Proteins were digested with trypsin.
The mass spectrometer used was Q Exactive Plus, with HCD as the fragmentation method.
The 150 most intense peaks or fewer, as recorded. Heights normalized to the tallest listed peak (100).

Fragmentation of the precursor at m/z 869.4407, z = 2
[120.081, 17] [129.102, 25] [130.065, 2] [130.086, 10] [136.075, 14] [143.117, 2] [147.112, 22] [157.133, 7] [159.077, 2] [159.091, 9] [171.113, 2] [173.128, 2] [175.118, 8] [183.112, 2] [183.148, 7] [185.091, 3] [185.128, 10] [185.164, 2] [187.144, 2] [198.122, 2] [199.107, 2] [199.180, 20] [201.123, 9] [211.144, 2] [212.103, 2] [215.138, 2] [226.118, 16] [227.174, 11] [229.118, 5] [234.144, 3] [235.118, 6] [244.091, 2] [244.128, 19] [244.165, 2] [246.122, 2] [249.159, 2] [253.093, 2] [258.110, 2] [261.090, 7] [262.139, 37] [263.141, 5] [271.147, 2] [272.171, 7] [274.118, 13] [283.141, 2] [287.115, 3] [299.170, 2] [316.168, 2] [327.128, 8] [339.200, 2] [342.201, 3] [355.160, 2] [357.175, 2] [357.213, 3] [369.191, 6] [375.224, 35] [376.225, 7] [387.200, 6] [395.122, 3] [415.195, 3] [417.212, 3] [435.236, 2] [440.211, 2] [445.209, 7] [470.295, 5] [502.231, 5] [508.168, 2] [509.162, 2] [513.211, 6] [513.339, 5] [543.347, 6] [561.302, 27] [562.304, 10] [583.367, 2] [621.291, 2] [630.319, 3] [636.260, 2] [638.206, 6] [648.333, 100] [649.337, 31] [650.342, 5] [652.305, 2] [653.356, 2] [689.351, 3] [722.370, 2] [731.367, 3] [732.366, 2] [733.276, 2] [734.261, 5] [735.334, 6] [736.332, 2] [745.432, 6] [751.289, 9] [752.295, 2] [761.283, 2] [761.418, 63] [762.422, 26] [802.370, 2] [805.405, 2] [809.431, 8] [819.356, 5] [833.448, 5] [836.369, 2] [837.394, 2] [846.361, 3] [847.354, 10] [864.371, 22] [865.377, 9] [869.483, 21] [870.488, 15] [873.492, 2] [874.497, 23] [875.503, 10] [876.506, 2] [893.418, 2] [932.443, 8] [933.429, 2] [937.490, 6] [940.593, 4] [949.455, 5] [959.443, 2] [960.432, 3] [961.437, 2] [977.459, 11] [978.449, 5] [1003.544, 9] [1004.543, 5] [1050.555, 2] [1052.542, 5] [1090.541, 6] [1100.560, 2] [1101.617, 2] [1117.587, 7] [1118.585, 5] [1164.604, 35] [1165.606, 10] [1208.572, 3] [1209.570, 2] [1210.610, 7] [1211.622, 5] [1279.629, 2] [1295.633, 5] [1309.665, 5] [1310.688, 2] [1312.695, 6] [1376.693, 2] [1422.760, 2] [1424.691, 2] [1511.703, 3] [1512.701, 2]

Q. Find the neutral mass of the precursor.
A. The calculation (m/z − 1.00728) × 2 returns 1736.867 Da.

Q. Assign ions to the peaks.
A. 147.112 = y1 | 262.139 = y2 | 375.224 = y3 | 561.302 = y4 | 648.333 = y5 | 761.418 = y6 | 874.497 = y7 | 1003.544 = y8 | 1117.587 = y9 | 1511.703 = y12 | 227.174 = b2 | 342.201 = b3 | 470.295 = b4 | 621.291 = b5 | 735.334 = b6 | 864.371 = b7 | 977.459 = b8 | 1090.541 = b9 | 129.102 = y1-18 | 130.086 = y1-17 | 244.128 = y2-18 | 357.213 = y3-18 | 630.319 = y5-18 | 1100.560 = y9-17 | 846.361 = b7-18 | 847.354 = b7-17 | 959.443 = b8-18 | 960.432 = b8-17 | 199.180 = a2 | 173.128 = internal IS-28 | 183.112 = internal IS-18 | 201.123 = internal IS | 229.118 = internal LD | 244.091 = internal NE | 246.122 = internal SW-28 | 274.118 = internal SW | 357.175 = internal NEI | 369.191 = internal ISW-18 | 387.200 = internal ISW | 395.122 = internal DKC(+47.98) | 415.195 = internal WLD | 502.231 = internal SWLD | 508.168 = internal C(+47.98)NEI | 509.162 = internal DKC(+47.98)N | 159.091 = W immonium | 263.141 = y2 isotope | 376.225 = y3 isotope | 562.304 = y4 isotope | 649.337 = y5 isotope | 650.342 = y5 2nd isotope | 736.332 = b6 isotope | 762.422 = y6 isotope | 865.377 = b7 isotope | 875.503 = y7 isotope | 876.506 = y7 2nd isotope | 961.437 = b8-17 isotope | 1004.543 = y8 isotope | 1118.585 = y9 isotope | 1512.701 = y12 isotope

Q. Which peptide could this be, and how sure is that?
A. ILDKC(+47.98)NEIISWLDK (90%)

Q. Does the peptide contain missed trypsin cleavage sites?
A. 1 (after K4).